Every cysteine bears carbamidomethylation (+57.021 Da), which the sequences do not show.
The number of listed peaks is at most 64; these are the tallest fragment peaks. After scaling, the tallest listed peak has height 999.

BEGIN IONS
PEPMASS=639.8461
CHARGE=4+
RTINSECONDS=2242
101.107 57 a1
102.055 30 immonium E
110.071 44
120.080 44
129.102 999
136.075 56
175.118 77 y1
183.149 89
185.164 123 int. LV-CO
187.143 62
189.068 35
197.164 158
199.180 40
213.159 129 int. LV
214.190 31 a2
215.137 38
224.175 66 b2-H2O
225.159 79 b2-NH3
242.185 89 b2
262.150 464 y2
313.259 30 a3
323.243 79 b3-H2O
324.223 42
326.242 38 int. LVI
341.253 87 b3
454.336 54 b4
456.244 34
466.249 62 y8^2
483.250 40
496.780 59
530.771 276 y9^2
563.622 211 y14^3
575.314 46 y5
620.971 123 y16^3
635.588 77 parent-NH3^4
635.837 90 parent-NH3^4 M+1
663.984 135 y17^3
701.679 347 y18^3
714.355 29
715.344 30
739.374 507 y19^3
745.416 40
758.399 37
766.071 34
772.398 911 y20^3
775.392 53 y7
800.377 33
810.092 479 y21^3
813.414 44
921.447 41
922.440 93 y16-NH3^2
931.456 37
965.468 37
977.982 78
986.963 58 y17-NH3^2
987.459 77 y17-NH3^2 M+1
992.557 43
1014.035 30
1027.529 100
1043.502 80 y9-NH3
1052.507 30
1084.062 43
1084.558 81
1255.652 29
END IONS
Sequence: KLVIIEGDLERTEERAELAESR
ID confidence: 99%
PTMs: none; Calculated mass: 2555.3555 Da; Precursor error: -0.1 ppm; Intensity explained: 67%; Backbone bonds with an ion: 13 of 21; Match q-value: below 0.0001; Measured neutral mass: 2555.355 Da; Residues the ladder does not order: G7-D8, L9-E13, A16-E17, L18-E20

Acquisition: Material from Homo sapiens was analysed. Proteins were proteolysed with trypsin. The instrument was Orbitrap Exploris 240, and the fragmentation method was HCD.